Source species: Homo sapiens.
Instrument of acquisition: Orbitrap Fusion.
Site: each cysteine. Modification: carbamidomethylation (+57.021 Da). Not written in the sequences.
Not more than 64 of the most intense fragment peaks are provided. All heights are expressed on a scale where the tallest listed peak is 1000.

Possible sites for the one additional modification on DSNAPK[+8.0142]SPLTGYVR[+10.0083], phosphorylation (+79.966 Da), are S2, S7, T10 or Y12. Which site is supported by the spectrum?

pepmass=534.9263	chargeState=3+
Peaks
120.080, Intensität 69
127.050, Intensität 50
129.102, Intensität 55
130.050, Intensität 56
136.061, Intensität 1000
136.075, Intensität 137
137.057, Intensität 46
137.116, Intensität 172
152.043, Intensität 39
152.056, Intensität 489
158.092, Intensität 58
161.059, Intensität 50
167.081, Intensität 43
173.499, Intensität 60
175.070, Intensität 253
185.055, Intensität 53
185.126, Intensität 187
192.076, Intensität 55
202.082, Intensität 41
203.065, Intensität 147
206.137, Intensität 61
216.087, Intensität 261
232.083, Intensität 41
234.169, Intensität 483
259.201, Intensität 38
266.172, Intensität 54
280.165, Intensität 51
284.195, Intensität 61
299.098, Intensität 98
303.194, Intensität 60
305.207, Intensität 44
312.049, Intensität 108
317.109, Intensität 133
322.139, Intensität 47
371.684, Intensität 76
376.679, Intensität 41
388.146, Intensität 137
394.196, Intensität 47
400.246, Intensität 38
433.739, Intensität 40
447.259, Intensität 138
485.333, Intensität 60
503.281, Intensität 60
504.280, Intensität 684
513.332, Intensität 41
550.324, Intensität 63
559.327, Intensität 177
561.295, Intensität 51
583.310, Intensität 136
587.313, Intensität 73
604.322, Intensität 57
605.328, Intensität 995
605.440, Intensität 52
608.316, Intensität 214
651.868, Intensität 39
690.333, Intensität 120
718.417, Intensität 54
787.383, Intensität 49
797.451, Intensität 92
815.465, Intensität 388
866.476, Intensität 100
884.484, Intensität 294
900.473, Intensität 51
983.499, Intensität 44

DSNAPK[+8.0142]S[+79.9663]PLTGYVR[+10.0083], with S7 as the site. The modification must be on S7, not on T10, to fit y5 at 605.328, y6 at 718.417 and y7 at 815.465. When tested against b2 at 203.065, b4 at 388.146 and y10++ at 608.316, the placement at S7 holds and the placement at S2 does not. The observation of y4 at 504.280, y5 at 605.328 and y7 at 815.465 is consistent with S7 and inconsistent with Y12.

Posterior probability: 99%
Marked peaks:
  185.13 y1
  284.20 y2
  447.26 y3
  504.28 y4
  605.33 y5
  718.42 y6
  815.47 y7
  608.32 y10++
  203.07 b2
  317.11 b3
  388.15 b4
  587.31 y5-H2O
  797.45 y7-H2O
  884.48 y8-H3PO4
  559.33 y10-H3PO4++
  651.87 y12-H3PO4++
  185.06 b2-H2O
  299.10 b3-H2O
  690.33 b7-H3PO4
  787.38 b8-H3PO4
  394.20 b8-H3PO4++
  900.47 b9-H3PO4
  175.07 a2
  202.08 internal SN
  234.17 internal PK[+8.0142]
  305.21 internal APK[+8.0142]
  322.14 internal TGY
  136.08 Imm-Y